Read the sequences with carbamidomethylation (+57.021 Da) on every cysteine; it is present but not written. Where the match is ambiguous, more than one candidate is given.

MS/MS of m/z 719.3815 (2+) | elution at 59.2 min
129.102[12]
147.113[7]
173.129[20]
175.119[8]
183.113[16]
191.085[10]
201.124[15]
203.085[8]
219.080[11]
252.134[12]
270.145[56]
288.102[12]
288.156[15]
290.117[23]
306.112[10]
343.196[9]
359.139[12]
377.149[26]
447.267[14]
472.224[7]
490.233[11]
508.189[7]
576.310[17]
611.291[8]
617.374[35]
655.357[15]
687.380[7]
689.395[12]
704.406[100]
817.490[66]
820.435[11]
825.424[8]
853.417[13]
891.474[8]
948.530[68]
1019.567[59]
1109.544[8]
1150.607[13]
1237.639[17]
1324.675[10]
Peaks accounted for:
mz,ion
129.10,y1-H2O
147.11,y1
173.13,a2
183.11,b2-H2O
191.09,internal SM-CO
201.12,b2
203.09,internal MA
219.08,internal SM
270.15,b3-H2O
288.10,internal SSM-H2O
288.16,b3
290.12,internal SMA
306.11,internal SSM
377.15,internal SSMA
447.27,y4
472.22,b5-H2O
490.23,b5
617.37,y6
687.38,y7-NH3
704.41,y7
817.49,y8
948.53,y9
1019.57,y10
1150.61,y11
1237.64,y12
1324.68,y13
Likeliest peptide: LSSMAMISGLSGRK
Reliability: 0.99
Modifications: none; Molecular formula: C59H108N18O19S2; From protein: Myosin light chain kinase, smooth muscle (MYLK, Q15746); Residues: 1758-1771; Measured neutral mass: 1436.748 Da

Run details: The sample comes from Homo sapiens. Conditions of this sample: clinical group: histologically normal; time: adult; material: rectum; extract: basic reversed-phase peptide fractionation; method: basic reversed-phase fractionation, LTQ Orbitrap Elite; fraction: 02. Enzymatic digestion was performed using trypsin. MS2 fragmentation method: HCD.